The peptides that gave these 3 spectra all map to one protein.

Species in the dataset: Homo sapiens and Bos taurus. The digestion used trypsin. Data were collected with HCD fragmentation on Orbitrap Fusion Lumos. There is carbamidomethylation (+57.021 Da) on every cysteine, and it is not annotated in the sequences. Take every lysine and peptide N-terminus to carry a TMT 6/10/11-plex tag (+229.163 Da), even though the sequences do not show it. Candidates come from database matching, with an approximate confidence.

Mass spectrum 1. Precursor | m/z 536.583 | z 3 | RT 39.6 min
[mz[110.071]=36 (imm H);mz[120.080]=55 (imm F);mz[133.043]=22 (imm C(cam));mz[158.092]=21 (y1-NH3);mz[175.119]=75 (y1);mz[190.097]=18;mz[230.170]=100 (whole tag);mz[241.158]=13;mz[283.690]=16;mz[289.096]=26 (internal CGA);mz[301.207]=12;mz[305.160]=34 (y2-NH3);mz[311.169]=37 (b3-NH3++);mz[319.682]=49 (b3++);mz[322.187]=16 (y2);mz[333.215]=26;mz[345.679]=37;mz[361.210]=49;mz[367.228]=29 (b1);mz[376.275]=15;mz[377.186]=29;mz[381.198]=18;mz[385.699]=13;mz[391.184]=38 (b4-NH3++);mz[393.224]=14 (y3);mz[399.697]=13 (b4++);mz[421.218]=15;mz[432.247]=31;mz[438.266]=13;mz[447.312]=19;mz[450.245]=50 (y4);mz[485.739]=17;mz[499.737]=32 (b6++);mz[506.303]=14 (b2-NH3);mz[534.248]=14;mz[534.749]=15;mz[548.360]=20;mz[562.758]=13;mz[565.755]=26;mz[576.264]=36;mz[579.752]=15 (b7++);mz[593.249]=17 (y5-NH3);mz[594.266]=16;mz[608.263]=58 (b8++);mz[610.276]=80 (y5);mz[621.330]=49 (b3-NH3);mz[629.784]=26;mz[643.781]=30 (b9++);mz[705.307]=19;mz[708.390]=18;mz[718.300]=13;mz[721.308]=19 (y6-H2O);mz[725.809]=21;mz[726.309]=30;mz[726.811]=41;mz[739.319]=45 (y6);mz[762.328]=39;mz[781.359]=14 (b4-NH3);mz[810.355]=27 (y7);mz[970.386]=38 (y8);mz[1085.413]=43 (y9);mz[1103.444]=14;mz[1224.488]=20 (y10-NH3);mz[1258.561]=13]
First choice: HRDCAECGAFR
Estimated probability: 99%
Competing matches: none

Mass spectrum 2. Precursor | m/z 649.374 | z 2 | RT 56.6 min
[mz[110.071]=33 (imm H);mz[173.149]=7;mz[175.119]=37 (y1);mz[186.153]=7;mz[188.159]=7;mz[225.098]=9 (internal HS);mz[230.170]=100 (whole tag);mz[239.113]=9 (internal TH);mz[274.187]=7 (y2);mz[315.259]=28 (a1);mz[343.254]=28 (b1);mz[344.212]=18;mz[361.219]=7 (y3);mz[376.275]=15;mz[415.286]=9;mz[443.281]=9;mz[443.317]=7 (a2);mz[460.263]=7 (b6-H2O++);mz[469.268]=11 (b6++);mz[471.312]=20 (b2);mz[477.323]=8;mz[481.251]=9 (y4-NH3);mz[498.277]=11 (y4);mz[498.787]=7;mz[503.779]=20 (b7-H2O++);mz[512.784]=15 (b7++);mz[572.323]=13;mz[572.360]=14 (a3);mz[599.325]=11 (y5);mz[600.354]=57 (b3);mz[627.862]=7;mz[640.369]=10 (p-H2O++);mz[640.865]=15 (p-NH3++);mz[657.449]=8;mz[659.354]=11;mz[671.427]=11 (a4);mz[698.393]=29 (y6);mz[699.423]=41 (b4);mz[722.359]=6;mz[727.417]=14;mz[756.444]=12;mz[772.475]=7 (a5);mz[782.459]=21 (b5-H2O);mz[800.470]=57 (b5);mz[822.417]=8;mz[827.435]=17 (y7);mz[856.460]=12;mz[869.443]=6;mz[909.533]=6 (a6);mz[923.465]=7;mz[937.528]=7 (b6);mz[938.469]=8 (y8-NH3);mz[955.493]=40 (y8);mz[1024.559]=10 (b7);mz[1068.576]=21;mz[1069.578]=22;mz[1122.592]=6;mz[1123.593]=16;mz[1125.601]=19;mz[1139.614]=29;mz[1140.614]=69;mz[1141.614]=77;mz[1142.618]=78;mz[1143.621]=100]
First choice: LQEVTHSVR
Estimated probability: 99%
Competing matches: none

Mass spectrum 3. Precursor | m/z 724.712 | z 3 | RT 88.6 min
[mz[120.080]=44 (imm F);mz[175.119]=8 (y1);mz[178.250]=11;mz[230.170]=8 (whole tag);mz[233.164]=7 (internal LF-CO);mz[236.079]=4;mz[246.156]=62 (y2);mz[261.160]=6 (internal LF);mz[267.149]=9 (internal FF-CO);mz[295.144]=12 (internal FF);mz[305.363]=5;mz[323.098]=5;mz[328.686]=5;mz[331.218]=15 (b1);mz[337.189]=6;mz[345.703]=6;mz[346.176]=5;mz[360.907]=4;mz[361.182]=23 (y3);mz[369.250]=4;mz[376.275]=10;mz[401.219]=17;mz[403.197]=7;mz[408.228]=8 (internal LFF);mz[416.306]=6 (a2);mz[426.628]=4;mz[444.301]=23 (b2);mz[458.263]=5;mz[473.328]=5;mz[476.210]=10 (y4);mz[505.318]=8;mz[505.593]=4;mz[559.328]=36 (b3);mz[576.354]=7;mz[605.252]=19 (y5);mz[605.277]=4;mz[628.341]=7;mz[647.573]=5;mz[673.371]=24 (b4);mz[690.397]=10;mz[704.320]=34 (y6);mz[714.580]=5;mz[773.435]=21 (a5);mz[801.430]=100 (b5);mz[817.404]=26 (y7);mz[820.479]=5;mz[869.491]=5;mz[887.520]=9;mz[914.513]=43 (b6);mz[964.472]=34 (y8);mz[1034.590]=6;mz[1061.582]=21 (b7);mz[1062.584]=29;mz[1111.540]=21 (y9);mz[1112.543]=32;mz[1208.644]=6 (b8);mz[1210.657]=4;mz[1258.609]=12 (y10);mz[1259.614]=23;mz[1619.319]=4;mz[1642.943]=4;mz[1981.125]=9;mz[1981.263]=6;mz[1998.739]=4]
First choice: TLDNQLFFFLVEDDAR
Estimated probability: 99%
Competing matches: none

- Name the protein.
  Integrin beta-7 (ITGB7, P26010, Homo sapiens).

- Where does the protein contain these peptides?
  LQEVTHSVR (182-190), HRDCAECGAFR (648-658), TLDNQLFFFLVEDDAR (692-707).

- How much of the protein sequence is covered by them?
  Of 798 residues, they cover 36 (5%).